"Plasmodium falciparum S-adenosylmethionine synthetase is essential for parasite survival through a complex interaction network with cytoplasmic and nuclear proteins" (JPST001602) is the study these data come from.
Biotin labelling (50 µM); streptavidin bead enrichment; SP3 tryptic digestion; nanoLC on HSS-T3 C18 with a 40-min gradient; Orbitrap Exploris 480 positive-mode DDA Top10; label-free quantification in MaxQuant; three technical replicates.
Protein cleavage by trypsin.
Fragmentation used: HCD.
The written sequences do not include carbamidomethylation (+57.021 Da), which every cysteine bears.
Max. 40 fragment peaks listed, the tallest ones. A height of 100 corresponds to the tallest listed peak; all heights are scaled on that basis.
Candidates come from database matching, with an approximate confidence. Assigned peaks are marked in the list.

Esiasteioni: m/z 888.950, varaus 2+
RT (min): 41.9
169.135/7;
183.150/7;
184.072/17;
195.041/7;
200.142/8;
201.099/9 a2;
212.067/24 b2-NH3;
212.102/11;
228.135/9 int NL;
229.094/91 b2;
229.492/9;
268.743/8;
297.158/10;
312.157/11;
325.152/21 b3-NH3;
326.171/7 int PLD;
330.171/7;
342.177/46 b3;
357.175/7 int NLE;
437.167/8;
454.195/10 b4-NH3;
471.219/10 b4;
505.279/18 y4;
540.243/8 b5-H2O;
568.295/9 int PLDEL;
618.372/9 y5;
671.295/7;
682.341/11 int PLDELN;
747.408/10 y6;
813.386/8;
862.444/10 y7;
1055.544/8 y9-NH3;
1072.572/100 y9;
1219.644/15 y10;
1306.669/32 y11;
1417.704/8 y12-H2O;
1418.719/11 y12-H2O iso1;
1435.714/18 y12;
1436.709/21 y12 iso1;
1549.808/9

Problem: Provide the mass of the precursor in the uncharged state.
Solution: 1775.885 Da, the result of (m/z minus 1.00728) times 2.

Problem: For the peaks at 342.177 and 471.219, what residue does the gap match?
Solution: Spacing 129.042 -> glutamate (E), residue mass 129.043.

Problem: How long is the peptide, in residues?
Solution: It has 15 residues.

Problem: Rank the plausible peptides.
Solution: NNLESFPLDELNMLK
Confidence: almost certain, 99%

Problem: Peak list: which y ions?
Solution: y4, y5, y6, y7, y9, y10, y11 and y12.